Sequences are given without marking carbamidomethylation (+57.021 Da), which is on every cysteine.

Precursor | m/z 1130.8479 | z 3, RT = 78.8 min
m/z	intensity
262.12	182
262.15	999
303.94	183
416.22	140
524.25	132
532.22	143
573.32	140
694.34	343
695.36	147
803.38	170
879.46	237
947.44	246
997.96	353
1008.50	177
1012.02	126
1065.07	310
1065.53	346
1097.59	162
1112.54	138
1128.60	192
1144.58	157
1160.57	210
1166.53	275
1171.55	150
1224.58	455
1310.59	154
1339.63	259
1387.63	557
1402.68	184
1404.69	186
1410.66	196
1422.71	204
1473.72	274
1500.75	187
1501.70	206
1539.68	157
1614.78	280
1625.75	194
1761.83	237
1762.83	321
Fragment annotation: 262.15 = y2, 524.25 = y4, 694.34 = y6, 879.46 = y8, 1008.50 = y9, 1224.58 = y11, 1387.63 = y12, 1500.75 = y13, 1614.78 = y14, 1761.83 = y15, 532.22 = b4, 1762.83 = y15 iso1
Possible peptides:
#1 NEKCNENYTTDFIFNLYSEEGKGIFDSR (prob. 0.90)
Precursor error: +2.1 ppm | Bonds covered: 11 of 27 | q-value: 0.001 | Source protein: ATP-dependent 6-phosphofructokinase, muscle type (Pfkm, P47857) | Location: 628-655 | Organism: Mus musculus | Precursor neutral mass: 3389.522 Da

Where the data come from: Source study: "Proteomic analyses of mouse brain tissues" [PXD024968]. Sample species: Mus musculus. Digestion was done with trypsin. Fragmentation: HCD; instrument: Q Exactive HF.